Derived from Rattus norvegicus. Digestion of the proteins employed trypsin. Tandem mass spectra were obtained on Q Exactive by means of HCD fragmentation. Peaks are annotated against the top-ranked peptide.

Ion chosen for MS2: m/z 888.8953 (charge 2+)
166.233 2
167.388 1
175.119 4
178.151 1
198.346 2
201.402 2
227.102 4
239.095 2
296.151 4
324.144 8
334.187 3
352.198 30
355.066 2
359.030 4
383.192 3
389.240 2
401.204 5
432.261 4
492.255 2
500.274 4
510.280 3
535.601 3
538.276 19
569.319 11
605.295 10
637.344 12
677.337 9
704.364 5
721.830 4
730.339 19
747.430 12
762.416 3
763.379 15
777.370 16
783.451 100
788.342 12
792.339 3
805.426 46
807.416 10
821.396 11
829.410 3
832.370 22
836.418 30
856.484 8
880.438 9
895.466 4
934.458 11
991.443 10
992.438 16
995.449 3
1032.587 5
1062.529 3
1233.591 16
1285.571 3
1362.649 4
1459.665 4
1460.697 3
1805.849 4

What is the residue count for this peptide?
17 residues in total.

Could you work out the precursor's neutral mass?
The m/z less the proton mass (1.00728), all multiplied by 2, is 1775.776 Da.

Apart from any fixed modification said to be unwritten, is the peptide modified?
None.

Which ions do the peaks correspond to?
175.119 = y1 +R, 605.295 = y6, 704.364 = y7 +V, 805.426 = y8 +T, 934.458 = y9 +E, 1062.529 = y10 +Q, 1233.591 = y12 +GN, 1362.649 = y13 +E, 1459.665 = y14 +P, 730.339 = y14^2, 721.830 = y14-NH3^2

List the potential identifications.
MADPEGNQETVNSSAAR - confident, 99%

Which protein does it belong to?
E3 ubiquitin-protein ligase TRIP12 (Trip12, F1LP64), residues 356 to 372.